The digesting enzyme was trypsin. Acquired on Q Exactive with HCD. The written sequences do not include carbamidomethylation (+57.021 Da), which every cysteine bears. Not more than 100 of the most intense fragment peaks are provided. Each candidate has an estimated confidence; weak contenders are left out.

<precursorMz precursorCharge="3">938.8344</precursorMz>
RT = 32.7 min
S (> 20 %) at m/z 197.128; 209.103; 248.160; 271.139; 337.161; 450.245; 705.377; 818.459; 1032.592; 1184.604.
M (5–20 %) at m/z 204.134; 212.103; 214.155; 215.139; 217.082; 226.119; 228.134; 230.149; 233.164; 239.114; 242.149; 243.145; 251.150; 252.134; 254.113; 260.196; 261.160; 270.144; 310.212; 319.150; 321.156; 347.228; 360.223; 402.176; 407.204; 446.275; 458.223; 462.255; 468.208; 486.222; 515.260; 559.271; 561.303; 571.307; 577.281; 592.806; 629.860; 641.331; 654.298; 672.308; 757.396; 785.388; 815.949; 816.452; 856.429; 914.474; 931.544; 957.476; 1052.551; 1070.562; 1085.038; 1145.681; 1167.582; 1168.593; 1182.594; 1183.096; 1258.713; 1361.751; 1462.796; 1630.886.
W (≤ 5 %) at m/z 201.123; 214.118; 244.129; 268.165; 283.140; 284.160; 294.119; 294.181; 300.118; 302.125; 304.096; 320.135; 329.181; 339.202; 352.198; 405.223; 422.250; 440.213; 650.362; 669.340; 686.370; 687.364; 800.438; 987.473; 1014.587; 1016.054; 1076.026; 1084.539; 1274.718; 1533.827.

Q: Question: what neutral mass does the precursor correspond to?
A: M = (m/z − 1.00728) × 3 = 2813.481 Da.

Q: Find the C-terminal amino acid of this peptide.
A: K (lysine).

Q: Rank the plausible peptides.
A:
- NGVYTHIATLNPATSEITLIKDDVTK: 99%

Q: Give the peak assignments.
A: 248.160 is y2, 347.228 is y3, 462.255 is y4, 577.281 is y5, 705.377 is y6, 818.459 is y7, 931.544 is y8, 1032.592 is y9, 1145.681 is y10, 1274.718 is y11, 1361.751 is y12, 1462.796 is y13, 1533.827 is y14, 1630.886 is y15, 815.949 is y15^2, 271.139 is b3, 672.308 is b6, 785.388 is b7, 856.429 is b8, 957.476 is b9, 1070.562 is b10, 1184.604 is b11, 592.806 is b11^2, 641.331 is b12^2, 230.149 is y2-H2O, 559.271 is y5-H2O, 687.364 is y6-H2O, 1014.587 is y9-H2O, 254.113 is b3-NH3, 654.298 is b6-H2O, 1052.551 is b10-H2O, 1167.582 is b11-NH3, 243.145 is a3, 757.396 is a7, 252.134 is internal-PAT-H2O, 270.144 is internal-PAT, 283.140 is internal-NPA, 329.181 is internal-TLN, 352.198 is internal-THI, 402.176 is internal-YTH, 458.223 is internal-KDDV, 486.222 is internal-PATSE, 515.260 is internal-YTHI, 816.452 is y15^2 iso1, 1168.593 is b11-NH3 iso1